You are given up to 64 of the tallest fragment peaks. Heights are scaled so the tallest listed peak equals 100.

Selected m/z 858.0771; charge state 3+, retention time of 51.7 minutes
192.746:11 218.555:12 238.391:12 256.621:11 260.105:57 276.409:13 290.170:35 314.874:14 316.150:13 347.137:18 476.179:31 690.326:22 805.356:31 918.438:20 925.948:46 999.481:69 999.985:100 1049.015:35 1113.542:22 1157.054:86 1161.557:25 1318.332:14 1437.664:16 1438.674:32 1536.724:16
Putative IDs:
#1 VC[Carbamidomethyl]SEVFGSAIVEFDKIDSAP[Oxidation]EEK | outside chance, 30%
#2 something unlisted | favoured, 70%
Precursor neutral mass: 2571.209 Da
Explained peaks: 260.105 = b2 | 316.150 = int. SEV | 347.137 = b3 | 476.179 = b4 | 925.948 = y17²⁺ | 999.481 = y18²⁺ | 999.985 = y18²⁺+i | 1049.015 = y19²⁺ | 1113.542 = y20²⁺ | 1157.054 = y21²⁺

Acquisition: The proteins underwent trypsin digestion. MS/MS on Orbitrap Fusion Lumos, fragmentation by HCD.